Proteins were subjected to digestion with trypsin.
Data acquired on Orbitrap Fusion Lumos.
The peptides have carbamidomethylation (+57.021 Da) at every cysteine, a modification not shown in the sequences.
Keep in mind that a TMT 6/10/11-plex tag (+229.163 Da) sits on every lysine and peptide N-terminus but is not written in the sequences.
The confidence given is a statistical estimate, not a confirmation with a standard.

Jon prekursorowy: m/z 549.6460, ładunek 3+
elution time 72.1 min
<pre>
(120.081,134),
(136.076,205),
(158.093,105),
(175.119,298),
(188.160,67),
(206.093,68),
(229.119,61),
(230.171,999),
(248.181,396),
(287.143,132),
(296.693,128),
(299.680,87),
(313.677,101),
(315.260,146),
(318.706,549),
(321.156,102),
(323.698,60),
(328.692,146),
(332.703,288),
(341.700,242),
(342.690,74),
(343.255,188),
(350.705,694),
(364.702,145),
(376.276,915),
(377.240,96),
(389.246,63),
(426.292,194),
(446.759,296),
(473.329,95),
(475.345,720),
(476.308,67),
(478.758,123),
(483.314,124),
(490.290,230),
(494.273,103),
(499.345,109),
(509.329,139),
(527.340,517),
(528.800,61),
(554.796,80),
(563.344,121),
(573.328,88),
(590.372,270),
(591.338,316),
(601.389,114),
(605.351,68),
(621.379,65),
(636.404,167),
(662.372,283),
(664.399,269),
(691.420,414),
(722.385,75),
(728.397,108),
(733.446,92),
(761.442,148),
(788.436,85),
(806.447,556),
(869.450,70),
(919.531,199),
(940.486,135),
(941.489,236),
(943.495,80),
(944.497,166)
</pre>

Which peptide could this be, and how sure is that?
* LM(ox)THLDTDVK (0.99)

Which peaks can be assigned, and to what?
230.171  tag ion
315.260  a1
343.255  b1
364.702  b4++
376.276  y1
426.292  b2-CH4SO
475.345  y2
478.758  b6++
490.290  b2
527.340  b3-CH4SO
528.800  y7++
563.344  a3
573.328  b3-H2O
590.372  y3
591.338  b3
664.399  b4-CH4SO
691.420  y4
728.397  b4
788.436  y5-H2O
806.447  y5
919.531  y6

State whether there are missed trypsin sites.
Missed cleavages: none.

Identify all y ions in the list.
y1, y2, y3, y4, y5, y6 and y7.

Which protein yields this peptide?
Chaperone Ric-8A (Ric8a, Q3TIR3), residues 379 to 388.

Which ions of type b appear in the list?
b1, b2, b3, b4 and b6.